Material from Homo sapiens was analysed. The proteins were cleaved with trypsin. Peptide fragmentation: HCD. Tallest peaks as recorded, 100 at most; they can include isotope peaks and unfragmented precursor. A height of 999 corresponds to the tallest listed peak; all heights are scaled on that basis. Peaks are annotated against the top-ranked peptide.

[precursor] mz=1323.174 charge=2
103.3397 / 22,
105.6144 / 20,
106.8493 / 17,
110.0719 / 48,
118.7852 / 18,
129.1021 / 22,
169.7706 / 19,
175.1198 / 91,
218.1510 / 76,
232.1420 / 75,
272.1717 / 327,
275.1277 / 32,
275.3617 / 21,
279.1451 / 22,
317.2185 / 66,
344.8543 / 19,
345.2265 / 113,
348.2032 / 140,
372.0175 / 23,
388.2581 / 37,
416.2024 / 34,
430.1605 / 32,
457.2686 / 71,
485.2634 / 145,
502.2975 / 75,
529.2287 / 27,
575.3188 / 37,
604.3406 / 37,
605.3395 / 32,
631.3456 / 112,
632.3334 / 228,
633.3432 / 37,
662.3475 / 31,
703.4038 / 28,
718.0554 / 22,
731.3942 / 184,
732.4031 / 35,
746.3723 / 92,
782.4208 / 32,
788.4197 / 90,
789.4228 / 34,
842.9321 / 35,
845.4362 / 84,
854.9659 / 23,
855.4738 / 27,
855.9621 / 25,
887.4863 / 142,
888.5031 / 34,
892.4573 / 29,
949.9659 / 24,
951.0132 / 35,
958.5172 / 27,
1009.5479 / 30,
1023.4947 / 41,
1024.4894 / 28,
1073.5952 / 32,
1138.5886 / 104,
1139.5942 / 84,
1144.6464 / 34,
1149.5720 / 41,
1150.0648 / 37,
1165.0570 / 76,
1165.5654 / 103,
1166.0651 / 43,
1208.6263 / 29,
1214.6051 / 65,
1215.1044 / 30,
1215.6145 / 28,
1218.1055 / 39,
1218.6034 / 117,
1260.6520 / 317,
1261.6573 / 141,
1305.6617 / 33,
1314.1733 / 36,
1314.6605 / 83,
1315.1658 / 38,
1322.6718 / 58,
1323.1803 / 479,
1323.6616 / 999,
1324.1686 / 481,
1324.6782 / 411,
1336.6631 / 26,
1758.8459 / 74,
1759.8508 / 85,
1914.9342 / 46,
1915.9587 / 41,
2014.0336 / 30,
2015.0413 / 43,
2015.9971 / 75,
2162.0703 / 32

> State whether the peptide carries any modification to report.
No, none to report.

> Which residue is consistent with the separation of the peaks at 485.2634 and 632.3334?
With a residue mass of 147.0684, phenylalanine (F) matches the gap of 147.0700.

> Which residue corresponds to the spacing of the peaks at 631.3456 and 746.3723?
Taking the difference yields 115.0267, in agreement with aspartate (D), residue mass 115.0269.

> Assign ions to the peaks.
y2 +AK	218.1510
y3 +V	317.2185
y4 +A	388.2581
y5 +N	502.2975
y6 +E	631.3456
y7 +D	746.3723
y8 +V	845.4362
y11 +YTV	1208.6263
y12 +Q	1336.6631
y16	1758.8459
y18 +GV	1914.9342
y19 +V	2014.0336
y21++ +HF	1149.5720
y22++ +H	1218.1055
b3 +PIH	348.2032
b4 +H	485.2634
b5 +F	632.3334
b6 +V	731.3942
b7 +G	788.4197
b8 +V	887.4863
b18	2015.0413
b21++ +ENA	1165.0570
b22++ +V	1214.6051
y1-H2O	129.1021
b16-NH3++	892.4573
a4	457.2686
a6	703.4038
prec-H2O++	1314.1733
prec-NH3++	1314.6605
prec++	1323.1803
internal HH	275.1277
internal DENA	430.1605
immonium H	110.0719
b6 M+1	732.4031
b7 M+1	789.4228
y21++ M+1	1150.0648
b21++ M+1	1165.5654
b21++ M+2	1166.0651
b22++ M+1	1215.1044
b22++ M+2	1215.6145
prec-NH3++ M+1	1315.1658
y16 M+1	1759.8508

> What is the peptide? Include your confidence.
PIHHFVGVSTFSQYTVVDENAVAK
Probability: 0.99
Alternatives: none in contention

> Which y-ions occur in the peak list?
y2, y3, y4, y5, y6, y7, y8, y11, y12, y16, y18, y19, y21 and y22.